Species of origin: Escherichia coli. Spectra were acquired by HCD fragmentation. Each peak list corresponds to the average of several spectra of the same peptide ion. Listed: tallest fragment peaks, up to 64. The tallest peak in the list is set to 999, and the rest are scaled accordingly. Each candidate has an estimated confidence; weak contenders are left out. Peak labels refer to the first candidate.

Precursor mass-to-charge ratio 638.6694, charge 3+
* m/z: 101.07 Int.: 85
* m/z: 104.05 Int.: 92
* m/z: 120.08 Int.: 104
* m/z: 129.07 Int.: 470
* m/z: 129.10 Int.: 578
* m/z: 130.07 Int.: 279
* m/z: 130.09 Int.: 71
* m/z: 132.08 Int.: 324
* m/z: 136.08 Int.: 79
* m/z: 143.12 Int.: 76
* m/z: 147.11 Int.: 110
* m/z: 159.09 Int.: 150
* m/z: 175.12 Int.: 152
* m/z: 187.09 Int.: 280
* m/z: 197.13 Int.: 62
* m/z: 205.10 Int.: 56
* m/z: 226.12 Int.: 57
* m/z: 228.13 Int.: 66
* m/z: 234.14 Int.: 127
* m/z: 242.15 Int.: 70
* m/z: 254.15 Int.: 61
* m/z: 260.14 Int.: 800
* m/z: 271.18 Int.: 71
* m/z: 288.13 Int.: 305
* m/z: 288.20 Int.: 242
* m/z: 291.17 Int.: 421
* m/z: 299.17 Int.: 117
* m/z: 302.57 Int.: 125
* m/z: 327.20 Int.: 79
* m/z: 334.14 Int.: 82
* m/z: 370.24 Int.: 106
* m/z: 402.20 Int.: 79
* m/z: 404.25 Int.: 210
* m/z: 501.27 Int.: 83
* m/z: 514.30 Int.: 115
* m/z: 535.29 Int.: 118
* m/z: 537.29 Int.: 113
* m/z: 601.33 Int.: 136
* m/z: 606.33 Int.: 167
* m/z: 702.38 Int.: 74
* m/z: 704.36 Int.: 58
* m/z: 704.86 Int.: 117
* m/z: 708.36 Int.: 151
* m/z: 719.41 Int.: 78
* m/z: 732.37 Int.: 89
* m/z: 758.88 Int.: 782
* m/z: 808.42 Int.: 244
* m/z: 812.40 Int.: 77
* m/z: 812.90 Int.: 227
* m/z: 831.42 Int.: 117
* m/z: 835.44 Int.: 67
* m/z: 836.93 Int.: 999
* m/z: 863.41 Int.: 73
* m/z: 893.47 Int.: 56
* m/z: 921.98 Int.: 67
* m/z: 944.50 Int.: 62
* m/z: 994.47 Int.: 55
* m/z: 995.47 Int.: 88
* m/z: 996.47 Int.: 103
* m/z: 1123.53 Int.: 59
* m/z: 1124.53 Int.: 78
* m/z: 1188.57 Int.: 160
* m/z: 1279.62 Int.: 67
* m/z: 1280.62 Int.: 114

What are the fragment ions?
101.07	a2
104.05	immonium M
129.07	b2
175.12	y1
228.13	int. GLG
242.15	b3
271.18	y2-NH3
288.20	y2
299.17	b4
327.20	int. GLGV
514.30	y4
601.33	y5
708.36	y12++
732.37	y6
758.88	y13++
808.42	y14++
836.93	y15++
863.41	y7
893.47	y16++
921.98	y17++
1188.57	y10

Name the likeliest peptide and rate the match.
AGLGVTARPVEMMSPELR
P(correct): 0.99

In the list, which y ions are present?
y1, y2, y4, y5, y6, y7, y10, y12, y13, y14, y15, y16 and y17.